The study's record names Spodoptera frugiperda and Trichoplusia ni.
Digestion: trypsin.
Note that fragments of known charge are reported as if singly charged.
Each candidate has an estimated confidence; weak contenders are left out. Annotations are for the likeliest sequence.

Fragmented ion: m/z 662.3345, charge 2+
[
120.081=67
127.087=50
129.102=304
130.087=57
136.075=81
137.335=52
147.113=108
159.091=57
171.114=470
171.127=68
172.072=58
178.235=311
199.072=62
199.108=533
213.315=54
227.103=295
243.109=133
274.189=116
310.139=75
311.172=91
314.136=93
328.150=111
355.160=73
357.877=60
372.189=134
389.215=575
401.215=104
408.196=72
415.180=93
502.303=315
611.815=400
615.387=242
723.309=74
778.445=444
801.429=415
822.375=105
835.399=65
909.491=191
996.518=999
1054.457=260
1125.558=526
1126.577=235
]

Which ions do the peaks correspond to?
996.518: y8, 389.215: y3, 199.108: b2, 1125.558: y9, 171.114: a2, 778.445: y6, 611.815: y10^2+, 502.303: y4, 129.102: y1-18, 227.103: int. PE, 615.387: y5, 909.491: y7, 372.189: y3-17, 243.109: int. NQ, 328.150: b3, 147.113: y1, 822.375: b7, 415.180: b4, 314.136: int. PES, 136.075: imm(Y), 310.139: b3-18, 408.196: int. MYL, 130.087: y1-17

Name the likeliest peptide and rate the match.
TPESMYLINQK [confident]

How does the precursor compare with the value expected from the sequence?
The expected m/z is 662.3343, making the error +0.3 ppm.